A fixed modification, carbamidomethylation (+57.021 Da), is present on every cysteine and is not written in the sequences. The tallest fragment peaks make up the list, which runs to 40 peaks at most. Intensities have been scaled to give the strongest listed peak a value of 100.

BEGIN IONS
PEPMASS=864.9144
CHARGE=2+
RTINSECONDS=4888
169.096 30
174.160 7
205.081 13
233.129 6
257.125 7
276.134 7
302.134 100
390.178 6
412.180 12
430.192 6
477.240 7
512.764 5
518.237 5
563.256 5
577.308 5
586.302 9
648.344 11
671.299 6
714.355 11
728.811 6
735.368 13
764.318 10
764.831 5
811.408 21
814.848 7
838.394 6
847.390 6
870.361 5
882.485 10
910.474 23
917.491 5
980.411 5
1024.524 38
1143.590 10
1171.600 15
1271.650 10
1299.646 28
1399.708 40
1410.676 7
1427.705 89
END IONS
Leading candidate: RSLGYAYVNFQQPAD
How sure: very strong
Mods: none
Formula: C78H113N21O24
Calculated monoisotopic mass: 1727.8267 Da
Precursor mass error: -7.2 ppm
Matched intensity: 80%
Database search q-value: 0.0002
Specificity: one end was not made by the enzyme
Order taken from the database: R1-Y5, A14-D15
Matched peaks: y3 = 302.134 | b12 = 1427.705 | a12 = 1399.708 | b9 = 1024.524 | int(PA) = 169.096 | b11 = 1299.646 | b8 = 910.474 | b7 = 811.408 | y2 = 205.081 | y4-H2O = 412.180 | b12(2+) = 714.355 | b6 = 648.344 | a11 = 1271.650 | a8 = 882.485 | b10(2+) = 586.302 | int(QQ) = 257.125 | b12-NH3 = 1410.676 | int(FQ) = 276.134 | y4 = 430.192 | int(NFQ) = 390.178 | b5 = 577.308 | int(NFQQ) = 518.237 | b9(2+) = 512.764

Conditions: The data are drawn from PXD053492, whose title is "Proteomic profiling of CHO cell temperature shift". organism=Cricetulus griseus. Recorded for this sample: strain: CHO-K1 (monoclonal antibody producing); material: cells; medium: SFM-II; treatment: 37 °C (no shift). Proteolysis was carried out with trypsin. Spectra were recorded on Orbitrap Eclipse using HCD fragmentation.